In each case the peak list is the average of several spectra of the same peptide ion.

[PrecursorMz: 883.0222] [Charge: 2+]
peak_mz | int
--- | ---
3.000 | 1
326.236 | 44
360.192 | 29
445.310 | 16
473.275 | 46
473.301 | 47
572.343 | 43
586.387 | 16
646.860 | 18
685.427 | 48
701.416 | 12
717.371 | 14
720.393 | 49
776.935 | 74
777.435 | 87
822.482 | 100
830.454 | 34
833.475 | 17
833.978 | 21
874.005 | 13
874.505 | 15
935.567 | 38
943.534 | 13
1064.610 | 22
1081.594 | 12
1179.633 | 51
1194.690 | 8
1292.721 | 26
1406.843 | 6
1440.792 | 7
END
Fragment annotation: 360.19 (y4) | 473.28 (y5) | 572.34 (y6) | 685.43 (y7) | 822.48 (y8) | 935.57 (y9) | 1064.61 (y10) | 1179.63 (y11) | 720.39 (y13++) | 776.94 (y14++) | 833.48 (y15++) | 326.24 (b3) | 473.30 (b4) | 586.39 (b5) | 701.42 (b6) | 830.45 (b7) | 943.53 (b8) | 1292.72 (b11) | 445.31 (a4) | 874.01 (parent-H2O++) | 874.51 (parent-NH3++) | 777.44 (y14++ M+1) | 833.98 (y15++ M+1)
Candidate: VILFIDEIHLVLGAGR
How sure: almost certain
Modifications: none | Molecular formula: C83H137N21O21 | Matched intensity: 93% | Backbone bonds with an ion: 12 of 15 | Order not fixed by the main ion series: G13-R16

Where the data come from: Sample source (organism): Zea mays. Fragmentation: CID.